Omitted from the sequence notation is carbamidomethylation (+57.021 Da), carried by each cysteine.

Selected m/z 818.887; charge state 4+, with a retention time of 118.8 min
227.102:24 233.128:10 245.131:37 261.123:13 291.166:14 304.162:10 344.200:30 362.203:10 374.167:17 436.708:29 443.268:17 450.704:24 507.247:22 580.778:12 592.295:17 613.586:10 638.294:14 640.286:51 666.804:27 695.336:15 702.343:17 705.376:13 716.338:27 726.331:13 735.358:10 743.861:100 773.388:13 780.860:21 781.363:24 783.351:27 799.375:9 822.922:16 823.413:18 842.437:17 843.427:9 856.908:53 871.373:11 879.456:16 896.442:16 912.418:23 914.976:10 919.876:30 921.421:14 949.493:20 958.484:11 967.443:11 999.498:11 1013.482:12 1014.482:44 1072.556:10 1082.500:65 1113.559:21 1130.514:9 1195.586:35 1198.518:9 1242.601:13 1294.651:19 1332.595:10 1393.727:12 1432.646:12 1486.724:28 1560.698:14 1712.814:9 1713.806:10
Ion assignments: 291.166 -> y3 +SGK; 362.203 -> y4 +A; 592.295 -> y6 +TE; 705.376 -> y7 +L; 842.437 -> y8 +H; 1014.482 -> y10 +GD; 1113.559 -> y11 +V; 1242.601 -> y12 +E; 695.336 -> y13++ +F; 1486.724 -> y14 +P; 743.861 -> y14++; 1712.814 -> y16 +PE; 856.908 -> y16++; 921.421 -> y17++ +E; 1130.514 -> y21++; 640.286 -> b5; 450.704 -> b7++ +PY; 1013.482 -> b8 +L; 507.247 -> b8++; 580.778 -> b9++ +F; 638.294 -> b10++ +D; 1332.595 -> b11 +G; 666.804 -> b11++; 716.338 -> b12++ +V; 1560.698 -> b13 +E; 780.860 -> b13++; 799.375 -> y15-H2O++; 912.418 -> y17-H2O++; 227.102 -> int EP; 233.128 -> int PY-CO; 261.123 -> int PY; 781.363 -> b13++ isotope; 1713.806 -> y16 isotope
Proposed peptide: KCVDHPYLFDGVEPEPFEVGDHLTEASGK
Confidence: 99%
Share of listed intensity explained: 56%
Backbone bonds with an ion: 18 of 28
Protein match: Chromodomain-helicase-DNA-binding protein 1-like (CHD1L, Q86WJ1)
Position in protein: 320-348
Measured neutral mass: 3271.519 Da
Order taken from the database: K1-H5, P6-Y7, P14-E15, G20-D21, T24-E25, S27-K29

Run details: The biological source of the sample is Homo sapiens. Allele-specific transcription factor binding at colorectal cancer risk SNPs was mapped by DNA pulldown of nuclear extracts from colorectal cancer cell lines with reference or alternate allele oligonucleotides, followed by quantitative proteomics. The design compares the two alleles of each SNP, with rs1800734 studied in most depth across three cell lines. The sample: strain: LoVo. The proteins underwent trypsin digestion. These are HCD spectra.